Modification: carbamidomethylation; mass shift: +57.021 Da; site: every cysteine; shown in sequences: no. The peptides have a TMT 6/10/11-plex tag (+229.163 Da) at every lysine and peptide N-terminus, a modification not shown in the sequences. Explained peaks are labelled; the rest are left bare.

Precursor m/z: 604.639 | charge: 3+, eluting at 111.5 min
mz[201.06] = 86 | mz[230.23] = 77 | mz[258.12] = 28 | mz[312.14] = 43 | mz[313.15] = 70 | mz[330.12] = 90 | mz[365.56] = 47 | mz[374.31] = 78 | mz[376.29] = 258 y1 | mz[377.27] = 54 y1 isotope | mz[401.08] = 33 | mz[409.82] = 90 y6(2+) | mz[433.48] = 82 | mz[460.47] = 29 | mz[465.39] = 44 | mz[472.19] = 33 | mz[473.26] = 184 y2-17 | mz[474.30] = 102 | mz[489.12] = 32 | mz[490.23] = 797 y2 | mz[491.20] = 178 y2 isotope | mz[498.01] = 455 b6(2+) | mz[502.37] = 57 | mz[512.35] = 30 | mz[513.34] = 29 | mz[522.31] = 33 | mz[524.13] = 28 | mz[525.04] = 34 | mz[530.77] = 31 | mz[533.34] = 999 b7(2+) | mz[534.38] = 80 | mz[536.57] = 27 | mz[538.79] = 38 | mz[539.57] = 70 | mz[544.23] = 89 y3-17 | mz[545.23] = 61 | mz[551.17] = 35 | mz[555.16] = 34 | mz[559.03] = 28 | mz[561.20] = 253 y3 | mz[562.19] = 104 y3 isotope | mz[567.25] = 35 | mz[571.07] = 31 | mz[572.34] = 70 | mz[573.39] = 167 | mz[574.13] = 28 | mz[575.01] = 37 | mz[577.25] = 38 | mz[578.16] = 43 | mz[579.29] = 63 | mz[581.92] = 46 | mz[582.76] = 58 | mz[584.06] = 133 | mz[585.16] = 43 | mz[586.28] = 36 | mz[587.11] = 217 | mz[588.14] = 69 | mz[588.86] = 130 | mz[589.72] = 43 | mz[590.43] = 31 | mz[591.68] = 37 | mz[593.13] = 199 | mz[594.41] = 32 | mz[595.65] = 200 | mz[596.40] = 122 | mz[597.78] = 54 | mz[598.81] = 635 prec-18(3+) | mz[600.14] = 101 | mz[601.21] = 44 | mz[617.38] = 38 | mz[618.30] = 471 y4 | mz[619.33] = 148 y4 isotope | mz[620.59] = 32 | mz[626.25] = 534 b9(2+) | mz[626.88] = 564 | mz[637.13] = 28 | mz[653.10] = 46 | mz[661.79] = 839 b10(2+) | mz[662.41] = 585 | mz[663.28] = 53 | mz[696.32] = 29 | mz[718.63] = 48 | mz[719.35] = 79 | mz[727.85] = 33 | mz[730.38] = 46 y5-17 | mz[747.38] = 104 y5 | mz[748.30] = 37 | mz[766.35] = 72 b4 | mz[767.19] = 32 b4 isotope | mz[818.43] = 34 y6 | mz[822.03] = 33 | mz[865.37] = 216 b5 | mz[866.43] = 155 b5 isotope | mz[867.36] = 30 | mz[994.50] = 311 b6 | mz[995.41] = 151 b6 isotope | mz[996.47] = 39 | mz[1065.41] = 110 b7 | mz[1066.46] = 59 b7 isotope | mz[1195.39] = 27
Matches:
1) DYEEVEAEGANK [99%]
Cleavages seen: 8 of 11 | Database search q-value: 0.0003 | Species: Rattus norvegicus | Peptide ends: one end was not made by the enzyme

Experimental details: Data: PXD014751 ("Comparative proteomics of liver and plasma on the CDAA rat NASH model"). The biological material was derived from Rattus norvegicus. Peptides were produced with trypsin as the protease. The spectra come from Orbitrap Fusion Lumos, and fragmentation was by CID. Fragments were measured at unit resolution, so match them within 0.5 m/z.